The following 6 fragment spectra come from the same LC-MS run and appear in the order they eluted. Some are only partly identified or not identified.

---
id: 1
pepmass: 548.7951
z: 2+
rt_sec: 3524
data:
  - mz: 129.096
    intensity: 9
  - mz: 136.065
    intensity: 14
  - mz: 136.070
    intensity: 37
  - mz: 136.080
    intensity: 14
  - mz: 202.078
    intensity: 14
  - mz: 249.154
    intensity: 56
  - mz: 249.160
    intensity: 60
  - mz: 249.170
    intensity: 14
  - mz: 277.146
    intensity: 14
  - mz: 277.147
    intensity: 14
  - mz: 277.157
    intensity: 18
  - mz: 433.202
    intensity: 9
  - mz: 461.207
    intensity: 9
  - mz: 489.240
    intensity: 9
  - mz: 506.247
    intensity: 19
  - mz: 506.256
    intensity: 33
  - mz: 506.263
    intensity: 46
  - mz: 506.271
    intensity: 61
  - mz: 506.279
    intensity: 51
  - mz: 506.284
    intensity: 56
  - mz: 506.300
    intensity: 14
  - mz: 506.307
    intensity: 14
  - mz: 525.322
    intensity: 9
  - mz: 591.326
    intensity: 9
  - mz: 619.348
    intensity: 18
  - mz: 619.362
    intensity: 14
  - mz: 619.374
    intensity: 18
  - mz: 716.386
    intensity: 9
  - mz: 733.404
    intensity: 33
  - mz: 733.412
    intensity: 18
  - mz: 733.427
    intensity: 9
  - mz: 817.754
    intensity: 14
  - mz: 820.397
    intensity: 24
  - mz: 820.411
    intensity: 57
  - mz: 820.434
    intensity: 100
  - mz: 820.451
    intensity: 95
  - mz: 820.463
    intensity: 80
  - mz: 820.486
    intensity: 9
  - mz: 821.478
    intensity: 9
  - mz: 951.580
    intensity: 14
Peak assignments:
- y5, 591.326
- y7 +TQ, 820.434
- b2 +YL, 277.157
- b4 +TQ, 506.263
- b4-NH3, 489.240
- a2, 249.160
Likeliest peptide: YLTQM(ox)TVPK
Assignment confidence: 0.75
Other candidates: none of these (confidence 0.25)

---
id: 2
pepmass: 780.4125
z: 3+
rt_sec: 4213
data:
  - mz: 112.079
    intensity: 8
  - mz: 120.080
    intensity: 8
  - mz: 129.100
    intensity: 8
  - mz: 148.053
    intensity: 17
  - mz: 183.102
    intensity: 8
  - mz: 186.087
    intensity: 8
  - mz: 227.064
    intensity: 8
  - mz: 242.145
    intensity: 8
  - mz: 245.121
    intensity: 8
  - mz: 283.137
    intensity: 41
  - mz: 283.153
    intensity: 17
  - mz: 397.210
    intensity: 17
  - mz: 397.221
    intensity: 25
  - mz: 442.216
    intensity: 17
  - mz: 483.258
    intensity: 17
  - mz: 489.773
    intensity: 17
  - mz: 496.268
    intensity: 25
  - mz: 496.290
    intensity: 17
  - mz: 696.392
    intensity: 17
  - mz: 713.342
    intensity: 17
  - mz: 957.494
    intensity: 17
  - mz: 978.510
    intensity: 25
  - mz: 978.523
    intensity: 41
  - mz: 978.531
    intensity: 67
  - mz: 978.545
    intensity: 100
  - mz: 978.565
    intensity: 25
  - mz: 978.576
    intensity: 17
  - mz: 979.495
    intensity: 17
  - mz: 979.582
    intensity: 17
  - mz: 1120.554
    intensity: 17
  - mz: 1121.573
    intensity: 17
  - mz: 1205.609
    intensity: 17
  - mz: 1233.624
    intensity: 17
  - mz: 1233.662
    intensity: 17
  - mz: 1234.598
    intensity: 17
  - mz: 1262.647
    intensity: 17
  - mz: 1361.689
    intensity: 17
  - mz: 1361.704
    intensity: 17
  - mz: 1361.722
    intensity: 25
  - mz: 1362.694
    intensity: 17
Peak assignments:
- y3 +YSK, 397.210
- y4 +V, 496.268
- y6 +TV, 696.392
- y9 +PGQ, 978.523
- y9(2+), 489.773
- b9, 957.494
- b10 +Y, 1120.554
- b11 +L, 1233.624
- b12 +Q, 1361.689
- a2, 129.100
- int(PGQTV), 483.258
- Imm-F, 120.080
- b12 13C, 1362.694
Likeliest peptide: VGDGEVRPFYLQPGQTVVYSK
Assignment confidence: 0.90
Chemical formula: C107H163N27O32
Calculated monoisotopic mass: 2338.1957 Da
Mass error: +8.5 ppm
Matched intensity: 28%
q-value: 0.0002

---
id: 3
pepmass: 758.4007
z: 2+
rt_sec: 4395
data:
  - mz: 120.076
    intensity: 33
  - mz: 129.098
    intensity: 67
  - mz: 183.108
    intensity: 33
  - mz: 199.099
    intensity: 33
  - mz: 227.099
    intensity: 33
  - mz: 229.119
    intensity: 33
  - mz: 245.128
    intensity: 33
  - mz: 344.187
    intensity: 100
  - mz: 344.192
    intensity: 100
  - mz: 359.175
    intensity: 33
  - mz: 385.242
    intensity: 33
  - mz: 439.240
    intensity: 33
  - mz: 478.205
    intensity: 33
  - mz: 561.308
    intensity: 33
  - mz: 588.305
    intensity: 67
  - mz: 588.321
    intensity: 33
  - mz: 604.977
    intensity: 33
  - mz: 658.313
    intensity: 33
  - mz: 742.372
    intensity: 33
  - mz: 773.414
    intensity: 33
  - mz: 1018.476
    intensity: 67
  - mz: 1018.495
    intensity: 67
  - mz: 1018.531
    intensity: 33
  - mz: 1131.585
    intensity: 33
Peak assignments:
- y4, 478.205
- y7 +PVV, 773.414
- y9 +MN, 1018.495
- y10 +I, 1131.585
- b4, 385.242
Likeliest peptide: LSALIMNPVVESDK
Assignment confidence: 0.90
Chemical formula: C66H114N16O22S
Calculated monoisotopic mass: 1514.8014 Da
Mass error: -9.6 ppm
Matched intensity: 19%
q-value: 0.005

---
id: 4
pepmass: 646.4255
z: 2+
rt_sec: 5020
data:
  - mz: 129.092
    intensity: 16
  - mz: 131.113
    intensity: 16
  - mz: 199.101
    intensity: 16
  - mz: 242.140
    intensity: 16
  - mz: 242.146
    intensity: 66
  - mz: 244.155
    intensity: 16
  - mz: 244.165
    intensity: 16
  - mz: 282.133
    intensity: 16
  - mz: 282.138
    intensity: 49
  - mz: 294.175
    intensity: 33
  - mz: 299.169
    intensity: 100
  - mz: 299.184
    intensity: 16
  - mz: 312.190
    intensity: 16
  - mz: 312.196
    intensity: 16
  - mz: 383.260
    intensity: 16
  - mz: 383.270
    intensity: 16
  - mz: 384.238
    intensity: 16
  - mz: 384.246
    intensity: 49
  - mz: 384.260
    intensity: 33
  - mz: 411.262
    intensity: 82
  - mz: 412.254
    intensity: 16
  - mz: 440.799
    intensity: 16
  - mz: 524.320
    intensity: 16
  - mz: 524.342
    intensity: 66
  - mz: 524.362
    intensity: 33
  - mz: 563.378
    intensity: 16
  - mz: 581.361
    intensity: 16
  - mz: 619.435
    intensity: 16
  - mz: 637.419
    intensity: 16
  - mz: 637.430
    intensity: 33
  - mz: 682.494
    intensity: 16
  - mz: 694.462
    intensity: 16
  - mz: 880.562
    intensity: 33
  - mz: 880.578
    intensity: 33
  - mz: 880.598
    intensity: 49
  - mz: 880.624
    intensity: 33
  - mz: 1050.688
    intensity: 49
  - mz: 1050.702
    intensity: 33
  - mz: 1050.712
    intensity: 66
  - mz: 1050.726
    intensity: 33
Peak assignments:
- y2 +PK, 244.165
- y6, 682.494
- y8 +PT, 880.578
- y8(2+), 440.799
- y10 +GL, 1050.688
- b2 +IQ, 242.146
- b3 +G, 299.169
- b4 +L, 412.254
- y7-H2O(2+), 383.270
- y11-NH3(2+), 581.361
- a4, 384.260
- prec-H2O(2+), 637.419
- int(LPT), 312.190
- int(PTIV), 411.262
- int(PTIVI), 524.342
- int(PTIVII), 637.430
Likeliest peptide: IQGLPTIVIIPK
Assignment confidence: 0.90
Chemical formula: C62H110N14O15
Calculated monoisotopic mass: 1290.8275 Da
Mass error: +6.9 ppm
Matched intensity: 48%
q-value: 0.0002

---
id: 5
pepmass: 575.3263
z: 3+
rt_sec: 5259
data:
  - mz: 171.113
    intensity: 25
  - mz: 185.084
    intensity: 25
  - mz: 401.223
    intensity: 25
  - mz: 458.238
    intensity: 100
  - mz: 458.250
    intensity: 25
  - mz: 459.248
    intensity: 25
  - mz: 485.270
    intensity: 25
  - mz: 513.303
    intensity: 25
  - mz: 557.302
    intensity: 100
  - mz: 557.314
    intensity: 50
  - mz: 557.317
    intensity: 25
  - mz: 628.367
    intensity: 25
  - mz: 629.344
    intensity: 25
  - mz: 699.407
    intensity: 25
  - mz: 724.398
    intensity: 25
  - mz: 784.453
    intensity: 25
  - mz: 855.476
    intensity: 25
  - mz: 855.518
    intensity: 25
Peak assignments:
- y4, 458.238
- y5 +V, 557.302
- b7, 784.453
- b8 +A, 855.476
- int(AV), 171.113
Likeliest peptide: LLLETVDAVAAAVGPER
Assignment confidence: 0.90
Chemical formula: C76H130N20O25
Calculated monoisotopic mass: 1722.9516 Da
Mass error: +3.2 ppm
Matched intensity: 44%
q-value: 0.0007

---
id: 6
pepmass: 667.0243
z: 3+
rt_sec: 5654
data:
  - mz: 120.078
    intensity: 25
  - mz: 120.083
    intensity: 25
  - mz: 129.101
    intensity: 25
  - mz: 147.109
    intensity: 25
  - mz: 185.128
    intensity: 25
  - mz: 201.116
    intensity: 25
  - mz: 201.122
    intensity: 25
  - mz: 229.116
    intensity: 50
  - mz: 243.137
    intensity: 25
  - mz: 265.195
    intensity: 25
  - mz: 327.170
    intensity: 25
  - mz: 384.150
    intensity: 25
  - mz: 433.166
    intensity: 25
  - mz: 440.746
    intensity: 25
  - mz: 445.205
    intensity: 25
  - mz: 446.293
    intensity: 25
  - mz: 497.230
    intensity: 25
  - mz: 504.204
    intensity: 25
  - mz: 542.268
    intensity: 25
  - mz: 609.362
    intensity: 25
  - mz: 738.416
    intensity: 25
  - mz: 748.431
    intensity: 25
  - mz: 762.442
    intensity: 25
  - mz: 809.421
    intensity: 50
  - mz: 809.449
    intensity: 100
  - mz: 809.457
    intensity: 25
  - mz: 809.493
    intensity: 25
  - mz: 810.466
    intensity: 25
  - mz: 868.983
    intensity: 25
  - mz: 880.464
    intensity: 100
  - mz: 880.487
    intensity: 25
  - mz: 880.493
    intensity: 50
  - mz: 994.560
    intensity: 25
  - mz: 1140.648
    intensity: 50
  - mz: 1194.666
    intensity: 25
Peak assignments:
- y4, 446.293
- y5 +Y, 609.362
- y6 +E, 738.416
- y7 +A, 809.449
- y8 +A, 880.487
- y8(2+), 440.746
- y10 +FL, 1140.648
- b2 +DL, 229.116
- b6-H2O, 497.230
- a2, 201.122
- Imm-F, 120.083
Likeliest peptide: DLSGAAGSSLFLAAEYSIVK
Assignment confidence: 0.90
Chemical formula: C90H143N21O30
Calculated monoisotopic mass: 1998.0310 Da
Mass error: +10.0 ppm
Matched intensity: 36%
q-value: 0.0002

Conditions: This sample is of Chlamydomonas reinhardtii origin. The enzyme used for digestion was trypsin. Acquisition was done on TripleTOF 5600.